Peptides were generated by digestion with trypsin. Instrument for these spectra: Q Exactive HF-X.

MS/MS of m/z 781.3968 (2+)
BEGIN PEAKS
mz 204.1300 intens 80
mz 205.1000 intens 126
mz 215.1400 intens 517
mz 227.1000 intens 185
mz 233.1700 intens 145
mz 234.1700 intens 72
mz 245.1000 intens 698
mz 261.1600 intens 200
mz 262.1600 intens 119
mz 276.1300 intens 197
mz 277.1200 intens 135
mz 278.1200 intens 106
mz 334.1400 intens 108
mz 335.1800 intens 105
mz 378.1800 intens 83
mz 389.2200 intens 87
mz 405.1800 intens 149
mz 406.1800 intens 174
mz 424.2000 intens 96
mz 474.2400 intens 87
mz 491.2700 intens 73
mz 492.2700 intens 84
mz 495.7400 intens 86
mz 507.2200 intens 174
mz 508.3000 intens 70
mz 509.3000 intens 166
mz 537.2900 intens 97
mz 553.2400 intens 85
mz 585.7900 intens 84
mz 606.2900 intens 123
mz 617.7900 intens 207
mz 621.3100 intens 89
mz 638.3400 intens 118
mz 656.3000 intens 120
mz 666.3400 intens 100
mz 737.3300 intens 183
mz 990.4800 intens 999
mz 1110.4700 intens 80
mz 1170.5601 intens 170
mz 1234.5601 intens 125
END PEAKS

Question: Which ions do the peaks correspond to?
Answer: 215.1400: b2+ | 335.1800: y3+ | 495.7400: y10++ | 507.2200: y5+ | 606.2900: y6+ | 617.7900: y12++ | 737.3300: y7+ | 990.4800: y10+ | 1170.5601: y12-CH4SO+ | 1234.5601: y12+

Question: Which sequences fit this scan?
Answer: TLLPM(+15.99)PGVMVGDMGK
Chance of being right: 0.99

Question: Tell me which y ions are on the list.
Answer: y3, y5, y6, y7, y10 and y12.